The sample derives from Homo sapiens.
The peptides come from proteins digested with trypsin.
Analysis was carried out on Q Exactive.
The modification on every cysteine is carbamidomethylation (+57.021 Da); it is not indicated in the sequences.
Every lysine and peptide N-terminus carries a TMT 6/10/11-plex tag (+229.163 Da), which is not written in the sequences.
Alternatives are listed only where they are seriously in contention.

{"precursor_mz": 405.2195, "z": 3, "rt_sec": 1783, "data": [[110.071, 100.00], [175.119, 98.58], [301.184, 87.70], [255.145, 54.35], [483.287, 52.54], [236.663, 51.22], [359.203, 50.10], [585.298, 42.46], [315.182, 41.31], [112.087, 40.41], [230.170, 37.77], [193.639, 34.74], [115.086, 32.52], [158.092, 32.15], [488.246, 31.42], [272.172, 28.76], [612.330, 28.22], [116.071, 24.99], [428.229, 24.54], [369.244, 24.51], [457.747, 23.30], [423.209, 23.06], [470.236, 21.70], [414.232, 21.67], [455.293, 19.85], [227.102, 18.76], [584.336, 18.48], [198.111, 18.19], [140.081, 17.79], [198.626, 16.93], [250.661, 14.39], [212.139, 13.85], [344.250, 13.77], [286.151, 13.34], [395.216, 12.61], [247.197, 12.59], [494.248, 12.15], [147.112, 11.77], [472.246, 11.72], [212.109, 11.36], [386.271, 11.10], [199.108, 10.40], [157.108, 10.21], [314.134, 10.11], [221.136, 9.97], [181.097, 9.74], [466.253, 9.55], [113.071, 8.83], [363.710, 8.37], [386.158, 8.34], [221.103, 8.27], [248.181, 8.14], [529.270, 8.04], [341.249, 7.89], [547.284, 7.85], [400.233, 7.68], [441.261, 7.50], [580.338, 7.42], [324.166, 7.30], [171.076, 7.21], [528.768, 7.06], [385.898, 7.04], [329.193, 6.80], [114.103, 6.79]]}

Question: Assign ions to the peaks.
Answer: imm R-NH3 112.09; y1-H2O 157.11; y1-NH3 158.09; y1 175.12; b1 2+ 193.64; intact tag 230.17; b2 2+ 250.66; y2-NH3 255.15; y2 272.17; PES internal 314.13; b3 2+ 315.18; y3 359.20; b4 2+ 363.71; b1 386.27; b5 2+ 428.23; y4-H2O 470.24; b2-NH3 483.29; y4 488.25; y5 585.30; b3-NH3 612.33

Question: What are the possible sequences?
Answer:
1) RNEPESPR	0.99